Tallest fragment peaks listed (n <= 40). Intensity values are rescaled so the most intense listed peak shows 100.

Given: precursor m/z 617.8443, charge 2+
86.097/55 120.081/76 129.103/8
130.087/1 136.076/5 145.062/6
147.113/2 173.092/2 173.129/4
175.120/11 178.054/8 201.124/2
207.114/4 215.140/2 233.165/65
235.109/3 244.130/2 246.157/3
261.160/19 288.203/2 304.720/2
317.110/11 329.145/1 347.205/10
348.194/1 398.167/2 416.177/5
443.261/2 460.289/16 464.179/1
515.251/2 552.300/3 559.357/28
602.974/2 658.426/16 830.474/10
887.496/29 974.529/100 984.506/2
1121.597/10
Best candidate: LFSGD[Carbamidomethyl]VVLTAR
Certainty: high
Lower-ranked matches: n/a
Modifications: carbamidomethylation on D5; Molecular formula: C55H91N15O17; Calculated mass: 1233.6717 Da; Error: +1.9 ppm; Bond coverage: 10 of 10; From protein: Carbonyl reductase [NADPH] 1 (CBR1, P16152); Measured neutral mass: 1233.674 Da
Assigned peaks: 974.529 = y9, 120.081 = immonium F, 233.165 = a2, 86.097 = immonium L/I, 887.496 = y8, 559.357 = y5, 261.160 = b2, 460.289 = y4, 658.426 = y6, 317.110 = internal SGD[Carbamidomethyl], 175.120 = y1, 1121.597 = y10, 347.205 = y3, 830.474 = y7, 145.062 = internal SG, 416.177 = internal SGD[Carbamidomethyl]V, 207.114 = internal FS-CO, 246.157 = y2, 235.109 = internal FS, 552.300 = y10-H2O(2+), 173.092 = internal TA, 215.140 = internal LT, 443.261 = y4-NH3, 464.179 = internal FSGD[Carbamidomethyl], 329.145 = internal GD[Carbamidomethyl]V, 348.194 = b3

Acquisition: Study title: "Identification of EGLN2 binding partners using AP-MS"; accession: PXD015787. The sample analysed here came from Homo sapiens. The sample: material: cell lysate GST pull-down; extract: GST affinity purification, tryptic peptides. The digesting enzyme was trypsin. Setup: Q Exactive, HCD.